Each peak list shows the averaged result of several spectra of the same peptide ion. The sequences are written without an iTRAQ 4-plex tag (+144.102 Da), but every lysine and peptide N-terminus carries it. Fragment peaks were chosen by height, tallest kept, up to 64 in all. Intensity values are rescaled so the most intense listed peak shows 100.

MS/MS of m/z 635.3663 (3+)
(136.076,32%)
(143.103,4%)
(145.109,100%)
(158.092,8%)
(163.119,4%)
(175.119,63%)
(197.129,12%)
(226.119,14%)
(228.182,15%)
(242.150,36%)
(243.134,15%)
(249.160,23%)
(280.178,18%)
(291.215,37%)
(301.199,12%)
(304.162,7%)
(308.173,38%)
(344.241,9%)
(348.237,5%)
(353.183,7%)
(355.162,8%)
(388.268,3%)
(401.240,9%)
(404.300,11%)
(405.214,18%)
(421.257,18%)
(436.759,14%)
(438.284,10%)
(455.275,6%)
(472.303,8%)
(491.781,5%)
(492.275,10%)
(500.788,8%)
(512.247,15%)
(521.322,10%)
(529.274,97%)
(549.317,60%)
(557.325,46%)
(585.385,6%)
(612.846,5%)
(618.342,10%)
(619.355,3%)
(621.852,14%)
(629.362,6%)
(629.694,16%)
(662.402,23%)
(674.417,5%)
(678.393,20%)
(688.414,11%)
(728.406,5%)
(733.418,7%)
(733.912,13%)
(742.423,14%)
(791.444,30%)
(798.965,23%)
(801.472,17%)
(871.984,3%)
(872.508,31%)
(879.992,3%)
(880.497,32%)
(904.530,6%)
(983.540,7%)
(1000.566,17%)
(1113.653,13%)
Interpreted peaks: 136.08 -> immonium Y, 145.11 -> cleaved tag, 158.09 -> y1-17, 175.12 -> y1, 226.12 -> int(PQ), 242.15 -> int(LQ), 243.13 -> int(LE), 280.18 -> a1, 304.16 -> y2, 308.17 -> b1, 344.24 -> int(AK), 355.16 -> int(PQE), 401.24 -> y5^2, 421.26 -> b2, 436.76 -> y6^2, 472.30 -> int(QAK), 491.78 -> y7-18^2, 492.28 -> y7-17^2, 500.79 -> y7^2, 512.25 -> y4-17, 521.32 -> a3, 529.27 -> y4, 549.32 -> b3, 557.33 -> y8^2, 585.39 -> int(LQAK), 612.85 -> y9-18^2, 621.85 -> y9^2, 629.36 -> prec-18^3, 629.69 -> prec-17^3, 662.40 -> b4, 678.39 -> y10^2, 688.41 -> b9^2, 733.42 -> y11-18^2, 733.91 -> y11-17^2, 742.42 -> y11^2, 791.44 -> b5, 798.97 -> y12^2, 801.47 -> y5, 872.51 -> y6, 904.53 -> b6, 983.54 -> y7-17, 1000.57 -> y7, 1113.65 -> y8
Ranking:
1) YLQLELQAKPQER (0.99)
Modified residues: only the fixed ones; Elemental formula: C80[13C]6H142N22[15N]2O24; Calculated mass: 1903.0771 Da; Explained intensity: 80%; Backbone bonds with an ion: 11 of 12; Residues the ladder does not order: P10-Q11

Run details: Source species: Plasmodium falciparum. Spectra were acquired by HCD fragmentation.